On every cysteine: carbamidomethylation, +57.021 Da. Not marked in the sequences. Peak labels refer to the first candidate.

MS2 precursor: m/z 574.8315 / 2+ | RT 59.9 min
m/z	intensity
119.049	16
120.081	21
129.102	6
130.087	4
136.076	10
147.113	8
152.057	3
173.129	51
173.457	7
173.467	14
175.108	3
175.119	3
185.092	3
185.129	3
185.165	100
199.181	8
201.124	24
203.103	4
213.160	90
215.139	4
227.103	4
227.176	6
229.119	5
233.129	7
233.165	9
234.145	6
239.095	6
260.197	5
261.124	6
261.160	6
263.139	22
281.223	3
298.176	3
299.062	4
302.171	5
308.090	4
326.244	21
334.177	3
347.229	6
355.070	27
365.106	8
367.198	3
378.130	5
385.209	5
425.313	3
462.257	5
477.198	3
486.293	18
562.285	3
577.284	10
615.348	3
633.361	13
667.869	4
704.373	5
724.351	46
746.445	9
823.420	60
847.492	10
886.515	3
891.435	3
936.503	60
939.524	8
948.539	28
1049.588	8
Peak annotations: {"a2": 185.165, "b2": 213.160, "y8": 936.503, "y7": 823.420, "int(LS-CO)": 173.129, "y6": 724.351, "int(LS)": 201.124, "imm(F)": 120.081, "b3": 326.244, "y5": 577.284, "int(LI-CO)": 199.181, "y1": 147.113, "y9": 1049.588, "y3": 347.229, "y1-H2O": 129.102, "y2": 234.145, "int(LI)": 227.176, "y4": 462.257, "int(FDD)": 378.130, "int(DL)": 229.119, "y1-NH3": 130.087, "int(VFDD)": 477.198, "b4": 425.313}
Match: VLIVFDDLSK (secure)
Modified residues: none
Chemical formula: C54H89N11O16
Theoretical neutral mass: 1147.6489 Da
Mass error: -0.4 ppm
Intensity explained: 65%
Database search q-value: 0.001
Measured neutral mass: 1147.648 Da
Specificity: one end was not made by the enzyme
Residues the ladder does not order: none

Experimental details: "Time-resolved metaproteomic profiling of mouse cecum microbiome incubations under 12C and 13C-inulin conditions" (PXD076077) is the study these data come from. The digest was prepared with trypsin. Note that the data were acquired on Orbitrap Fusion with HCD fragmentation.